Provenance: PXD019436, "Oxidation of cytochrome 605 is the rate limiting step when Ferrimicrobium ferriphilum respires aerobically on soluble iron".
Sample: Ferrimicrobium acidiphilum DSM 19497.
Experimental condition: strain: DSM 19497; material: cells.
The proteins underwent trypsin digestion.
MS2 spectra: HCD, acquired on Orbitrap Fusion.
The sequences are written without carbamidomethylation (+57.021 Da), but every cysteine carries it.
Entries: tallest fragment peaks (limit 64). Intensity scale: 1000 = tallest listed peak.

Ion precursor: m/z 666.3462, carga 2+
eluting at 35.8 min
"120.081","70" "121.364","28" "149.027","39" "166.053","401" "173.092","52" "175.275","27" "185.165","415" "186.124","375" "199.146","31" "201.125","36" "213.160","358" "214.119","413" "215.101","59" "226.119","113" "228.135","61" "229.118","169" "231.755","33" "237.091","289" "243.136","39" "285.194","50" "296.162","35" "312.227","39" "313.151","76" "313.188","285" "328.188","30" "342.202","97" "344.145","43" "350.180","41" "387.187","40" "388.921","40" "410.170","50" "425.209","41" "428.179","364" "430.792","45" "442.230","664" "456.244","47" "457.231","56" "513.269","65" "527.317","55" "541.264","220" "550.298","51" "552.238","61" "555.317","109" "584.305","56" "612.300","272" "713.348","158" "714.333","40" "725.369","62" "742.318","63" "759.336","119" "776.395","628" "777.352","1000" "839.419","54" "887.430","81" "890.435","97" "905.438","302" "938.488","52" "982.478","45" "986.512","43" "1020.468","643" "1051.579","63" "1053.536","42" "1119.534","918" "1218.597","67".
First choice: LVVDEPERLFD
Estimated probability: 99%
Runners-up: none
Calculated mass: 1330.6769 Da
Precursor mass error: +0.7 ppm
Explained intensity: 36%
Cleavage: one end was not made by the enzyme
Annotation: y4 at 550.298 | y6 at 776.395 | y7 at 905.438 | y8 at 1020.468 | y9 at 1119.534 | y10 at 1218.597 | b2 at 213.160 | b3 at 312.227 | b8 at 938.488 | b9 at 1051.579 | y7-H2O at 887.430 | a2 at 185.165 | internal VDE at 344.145 | Imm-F at 120.081